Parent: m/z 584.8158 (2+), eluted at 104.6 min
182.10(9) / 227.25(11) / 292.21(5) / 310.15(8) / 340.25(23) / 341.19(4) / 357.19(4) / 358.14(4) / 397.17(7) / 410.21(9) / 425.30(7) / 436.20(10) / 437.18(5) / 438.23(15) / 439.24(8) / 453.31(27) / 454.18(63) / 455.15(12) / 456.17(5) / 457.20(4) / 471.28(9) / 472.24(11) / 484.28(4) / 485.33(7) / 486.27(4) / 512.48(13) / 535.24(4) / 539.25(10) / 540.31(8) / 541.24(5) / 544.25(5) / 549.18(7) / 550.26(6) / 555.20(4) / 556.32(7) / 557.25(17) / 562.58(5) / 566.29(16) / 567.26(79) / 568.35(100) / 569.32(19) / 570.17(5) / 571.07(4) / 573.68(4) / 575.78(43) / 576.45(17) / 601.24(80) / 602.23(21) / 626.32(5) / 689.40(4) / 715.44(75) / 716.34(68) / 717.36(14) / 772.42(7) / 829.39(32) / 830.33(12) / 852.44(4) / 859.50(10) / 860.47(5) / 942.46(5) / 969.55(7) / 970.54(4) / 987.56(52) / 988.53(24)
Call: ILILDFGSQY
Posterior probability: 99%
Next best: none found
Elemental formula: C56H85N11O16
Mass error: -0.5 ppm
Backbone bonds with an ion: 8 of 9
Protein: GMP synthase [glutamine-hydrolyzing] (guaA, P64295)
Residues: 10-19
Taxon: Escherichia coli
Observed mass: 1167.617 Da
Specificity: one end was not made by the enzyme
Order taken from the database: none
Peak annotations:
* 182.10 = y1
* 310.15 = y2
* 397.17 = y3
* 454.18 = y4
* 601.24 = y5
* 829.39 = y7
* 942.46 = y8
* 227.25 = b2
* 340.25 = b3
* 453.31 = b4
* 568.35 = b5
* 715.44 = b6
* 772.42 = b7
* 859.50 = b8
* 987.56 = b9
* 292.21 = y2-H2O
* 436.20 = y4-H2O
* 969.55 = b9-H2O
* 425.30 = a4
* 575.78 = prec-H2O++
* 455.15 = y4 isotope
* 569.32 = b5 isotope
* 602.23 = y5 isotope
* 830.33 = y7 isotope
* 860.47 = b8 isotope
* 988.53 = b9 isotope

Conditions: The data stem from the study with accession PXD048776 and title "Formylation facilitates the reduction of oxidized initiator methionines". Sample source (organism): Escherichia coli. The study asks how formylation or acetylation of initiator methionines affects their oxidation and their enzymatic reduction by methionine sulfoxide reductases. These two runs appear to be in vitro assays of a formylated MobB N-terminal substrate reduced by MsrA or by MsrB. Peptides were produced with trypsin as the protease. The spectra were recorded with CID fragmentation. Fragment masses are of low resolution, good to about 0.5 m/z.